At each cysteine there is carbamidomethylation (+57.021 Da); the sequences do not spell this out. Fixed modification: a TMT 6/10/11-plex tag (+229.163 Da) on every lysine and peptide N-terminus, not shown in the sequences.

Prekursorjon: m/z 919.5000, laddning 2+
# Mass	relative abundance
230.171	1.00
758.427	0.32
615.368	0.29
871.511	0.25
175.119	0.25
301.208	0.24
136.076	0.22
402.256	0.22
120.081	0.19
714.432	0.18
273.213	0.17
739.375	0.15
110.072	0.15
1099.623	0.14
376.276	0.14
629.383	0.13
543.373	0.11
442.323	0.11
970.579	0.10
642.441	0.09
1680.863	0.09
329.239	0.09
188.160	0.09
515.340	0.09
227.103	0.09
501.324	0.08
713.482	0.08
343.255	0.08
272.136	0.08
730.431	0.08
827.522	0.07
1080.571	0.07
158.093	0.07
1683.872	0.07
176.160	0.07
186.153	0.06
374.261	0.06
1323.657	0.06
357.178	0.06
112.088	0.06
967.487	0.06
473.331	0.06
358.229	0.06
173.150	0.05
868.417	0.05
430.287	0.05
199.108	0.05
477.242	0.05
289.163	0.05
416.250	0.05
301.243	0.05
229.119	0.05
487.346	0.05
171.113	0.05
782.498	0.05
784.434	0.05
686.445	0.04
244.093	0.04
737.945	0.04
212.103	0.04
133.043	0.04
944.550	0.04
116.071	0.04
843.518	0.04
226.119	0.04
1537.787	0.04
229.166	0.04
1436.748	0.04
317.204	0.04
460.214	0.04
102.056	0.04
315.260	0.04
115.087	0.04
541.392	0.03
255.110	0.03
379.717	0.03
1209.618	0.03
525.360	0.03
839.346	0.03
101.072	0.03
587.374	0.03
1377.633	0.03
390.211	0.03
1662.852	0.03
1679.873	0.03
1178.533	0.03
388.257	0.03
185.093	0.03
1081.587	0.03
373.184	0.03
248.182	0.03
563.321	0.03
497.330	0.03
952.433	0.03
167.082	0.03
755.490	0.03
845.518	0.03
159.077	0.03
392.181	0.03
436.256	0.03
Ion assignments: 175.12 y1 +R, 289.16 y2 +N, 390.21 y3 +T, 477.24 y4 +S, 739.38 y6 +YV, 868.42 y7 +E, 967.49 y8 +V, 1080.57 y9 +L, 1209.62 y10 +E, 1323.66 y11 +N, 1436.75 y12 +L, 1537.79 y13 +T, 301.21 b1 +A, 402.26 b2 +T, 515.34 b3 +L, 629.38 b4 +N, 758.43 b5 +E, 871.51 b6 +L, 970.58 b7 +V, 1099.62 b8 +E, 158.09 y1-NH3, 272.14 y2-NH3, 373.18 y3-NH3, 460.21 y4-NH3, 497.33 b3-H2O, 273.21 a1, 374.26 a2, 487.35 a3, 730.43 a5, 843.52 a6, 357.18 internal LNE, 392.18 internal VEY, 102.06 immonium E, 112.09 immonium R-NH3, 136.08 immonium Y, 230.17 cleaved tag
Interpretation: ATLNELVEYVSTNR (very strong)
Chemical formula: C77[13C]4H133N20[15N]O27
Cleavages seen: 12 of 13
Neutral mass: 1836.985 Da

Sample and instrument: Sample origin: Mus musculus. Recorded for this sample: material: skeletal muscle. Protease used: trypsin. Mass spectrometer: Q Exactive HF.